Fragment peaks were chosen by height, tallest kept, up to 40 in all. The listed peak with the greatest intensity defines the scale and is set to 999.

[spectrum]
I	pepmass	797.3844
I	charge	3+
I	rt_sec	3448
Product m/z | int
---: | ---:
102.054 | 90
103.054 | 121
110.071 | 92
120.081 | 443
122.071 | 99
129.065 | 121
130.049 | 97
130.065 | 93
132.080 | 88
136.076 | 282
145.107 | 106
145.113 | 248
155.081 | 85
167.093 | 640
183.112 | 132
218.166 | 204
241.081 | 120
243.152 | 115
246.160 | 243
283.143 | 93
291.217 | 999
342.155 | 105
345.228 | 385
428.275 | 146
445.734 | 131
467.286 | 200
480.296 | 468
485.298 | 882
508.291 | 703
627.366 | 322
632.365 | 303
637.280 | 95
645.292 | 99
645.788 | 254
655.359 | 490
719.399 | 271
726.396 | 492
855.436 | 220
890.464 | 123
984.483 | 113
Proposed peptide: [+144.1021]-TVYFAEEVQC[+57.0215]EGNSFH[+57.0215]K[+144.1021] [0.90]
Precursor error: +2.6 ppm; Intensity explained: 78%; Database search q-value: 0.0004; Protein: Cysteine and glycine-rich protein 1 (CSRP1, P21291); Protein positions: 16-32; Taxon: Homo sapiens; Neutral mass: 2389.131 Da
Marked peaks: 102.054 = imm. E, 110.071 = imm. H, 120.081 = imm. F, 136.076 = imm. Y, 218.166 = a1, 243.152 = y2^2, 246.160 = b1, 291.217 = y1, 342.155 = internal FH[+57.0215], 345.228 = b2, 445.734 = y6^2, 467.286 = y2-H2O, 480.296 = a3, 485.298 = y2, 508.291 = b3, 627.366 = a4, 632.365 = y3, 645.292 = y9-H2O^2, 645.788 = y9-NH3^2, 655.359 = b4, 719.399 = y4, 726.396 = b5, 855.436 = b6, 890.464 = y6, 984.483 = b7

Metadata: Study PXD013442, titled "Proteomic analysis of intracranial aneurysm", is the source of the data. The sample was sourced from Homo sapiens. Conditions of this sample: material: brain vessel tissue; groups in itraq mix: control and three intracranial aneurysm subgroups (pooled). The proteins were cleaved with trypsin. Note that the data were acquired on LTQ Orbitrap with HCD fragmentation.